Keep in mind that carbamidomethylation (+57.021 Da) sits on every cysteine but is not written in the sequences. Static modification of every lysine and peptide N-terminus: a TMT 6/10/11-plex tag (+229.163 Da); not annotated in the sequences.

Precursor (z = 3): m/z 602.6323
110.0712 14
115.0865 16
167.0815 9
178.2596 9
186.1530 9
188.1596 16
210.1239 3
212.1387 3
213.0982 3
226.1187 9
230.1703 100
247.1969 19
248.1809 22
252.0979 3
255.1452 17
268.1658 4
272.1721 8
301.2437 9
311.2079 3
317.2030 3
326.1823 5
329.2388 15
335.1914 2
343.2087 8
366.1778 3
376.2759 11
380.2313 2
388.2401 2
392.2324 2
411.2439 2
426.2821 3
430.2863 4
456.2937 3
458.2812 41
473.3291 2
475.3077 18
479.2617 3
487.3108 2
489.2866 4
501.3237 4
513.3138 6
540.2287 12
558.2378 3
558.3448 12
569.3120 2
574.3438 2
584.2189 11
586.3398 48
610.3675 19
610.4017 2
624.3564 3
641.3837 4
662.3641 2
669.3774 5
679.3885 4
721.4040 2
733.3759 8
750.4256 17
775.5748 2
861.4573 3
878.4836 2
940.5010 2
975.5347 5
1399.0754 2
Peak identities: 272.1721 is y2 +PR, 343.2087 is y3 +A, 456.2937 is y4 +L, 513.3138 is y5 +G, 610.3675 is y6 +P, 329.2388 is b1 +V, 458.2812 is b2 +E, 586.3398 is b3 +Q, 733.3759 is b4 +M(+15.99), 255.1452 is y2-NH3, 326.1823 is y3-NH3, 679.3885 is y7-H3PO4, 750.4256 is y8-H3PO4, 878.4836 is y9-H3PO4, 975.5347 is y10-H3PO4, 569.3120 is b3-NH3, 669.3774 is b4-CH4SO, 301.2437 is a1, 430.2863 is a2, 558.3448 is a3, 268.1658 is internal PGL, 230.1703 is tag ion
What it could be: {"VEQM(+15.99)PQAS(+79.97)PGLAPR": "99%"}
Precursor error: +0.3 ppm; Backbone bonds with an ion: 9 of 13; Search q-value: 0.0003; Protein: MICAL-like protein 1 (MICALL1, Q8N3F8); Location: 571-584; Organism: Homo sapiens; Measured neutral mass: 1804.875 Da; Order not shown by the fragments: P5-S8, P13-R14

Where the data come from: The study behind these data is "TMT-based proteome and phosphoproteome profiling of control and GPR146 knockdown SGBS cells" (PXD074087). The biological material was derived from Homo sapiens. The sample: strain: SGBS; material: preadipocyte cells; extract: TiO2-enriched phosphopeptides; multiplexed conditions: control and GPR146 knockdown, 3 replicates each. Digestion enzyme: trypsin. The instrument was Orbitrap Fusion Lumos, and the fragmentation method was HCD.